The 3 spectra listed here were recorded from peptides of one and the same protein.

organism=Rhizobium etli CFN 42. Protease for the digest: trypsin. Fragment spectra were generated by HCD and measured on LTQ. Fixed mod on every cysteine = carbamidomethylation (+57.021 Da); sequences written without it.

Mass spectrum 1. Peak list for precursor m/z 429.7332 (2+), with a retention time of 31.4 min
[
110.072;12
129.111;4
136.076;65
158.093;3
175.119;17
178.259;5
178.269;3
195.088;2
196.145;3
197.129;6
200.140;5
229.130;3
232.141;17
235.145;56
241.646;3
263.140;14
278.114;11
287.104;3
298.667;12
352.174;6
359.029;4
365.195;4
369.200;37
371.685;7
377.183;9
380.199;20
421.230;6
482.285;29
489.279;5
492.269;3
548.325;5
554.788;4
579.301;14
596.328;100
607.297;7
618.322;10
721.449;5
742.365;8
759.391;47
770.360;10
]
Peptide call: VYNLHGR
Probability correct: 99%
Other possibilities: n/a
Interpreted peaks: 175.119 -> y1; 232.141 -> y2; 369.200 -> y3; 482.285 -> y4; 241.646 -> y4²⁺; 596.328 -> y5; 298.667 -> y5²⁺; 759.391 -> y6; 380.199 -> y6²⁺; 263.140 -> b2; 377.183 -> b3; 158.093 -> y1-NH3; 352.174 -> y3-NH3; 579.301 -> y5-NH3; 742.365 -> y6-NH3; 371.685 -> y6-NH3²⁺; 235.145 -> a2; 195.088 -> internal HG; 278.114 -> internal YN; 365.195 -> internal NLH; 110.072 -> H immonium; 136.076 -> Y immonium

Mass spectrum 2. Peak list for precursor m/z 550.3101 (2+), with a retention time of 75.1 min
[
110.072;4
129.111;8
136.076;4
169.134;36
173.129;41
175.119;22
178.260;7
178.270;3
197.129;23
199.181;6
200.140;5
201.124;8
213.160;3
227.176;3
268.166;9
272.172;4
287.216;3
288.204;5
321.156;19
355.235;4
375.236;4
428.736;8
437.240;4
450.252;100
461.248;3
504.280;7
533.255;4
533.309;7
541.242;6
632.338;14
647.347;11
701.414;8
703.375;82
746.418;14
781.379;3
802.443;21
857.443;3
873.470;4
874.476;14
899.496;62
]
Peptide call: SIPVAQEISR
Probability correct: 99%
Other possibilities: n/a
Interpreted peaks: 175.119 -> y1; 375.236 -> y3; 504.280 -> y4; 632.338 -> y5; 703.375 -> y6; 802.443 -> y7; 899.496 -> y8; 450.252 -> y8²⁺; 201.124 -> b2; 173.129 -> a2; 169.134 -> internal PV-CO; 197.129 -> internal PV; 268.166 -> internal PVA

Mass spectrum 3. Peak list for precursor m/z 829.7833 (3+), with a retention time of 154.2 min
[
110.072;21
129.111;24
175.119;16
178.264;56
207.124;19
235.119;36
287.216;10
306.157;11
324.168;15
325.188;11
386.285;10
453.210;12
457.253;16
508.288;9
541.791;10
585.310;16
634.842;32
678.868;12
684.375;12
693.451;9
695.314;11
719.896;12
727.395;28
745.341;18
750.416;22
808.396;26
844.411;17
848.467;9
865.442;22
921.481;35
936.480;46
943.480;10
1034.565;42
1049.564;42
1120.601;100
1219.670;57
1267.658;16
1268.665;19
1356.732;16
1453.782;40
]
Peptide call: VSHEQNLILPHVALADLEAVYR
Probability correct: 99%
Other possibilities: n/a
Interpreted peaks: 175.119 -> y1; 508.288 -> y4; 750.416 -> y6; 865.442 -> y7; 936.480 -> y8; 1049.564 -> y9; 1120.601 -> y10; 1219.670 -> y11; 1356.732 -> y12; 678.868 -> y12²⁺; 1453.782 -> y13; 727.395 -> y13²⁺; 324.168 -> b3; 453.210 -> b4; 695.314 -> b6; 808.396 -> b7; 921.481 -> b8; 1034.565 -> b9; 634.842 -> b11²⁺; 684.375 -> b12²⁺; 719.896 -> b13²⁺; 306.157 -> b3-H2O; 207.124 -> internal PH-CO; 235.119 -> internal PH; 110.072 -> H immonium

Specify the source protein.
Sulfite reductase (NADPH) protein (cysI, Q2K8U0).

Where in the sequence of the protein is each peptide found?
VYNLHGR (236-242), VSHEQNLILPHVALADLEAVYR (373-394), SIPVAQEISR (428-437).

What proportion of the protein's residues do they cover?
39 of 556 residues (7%).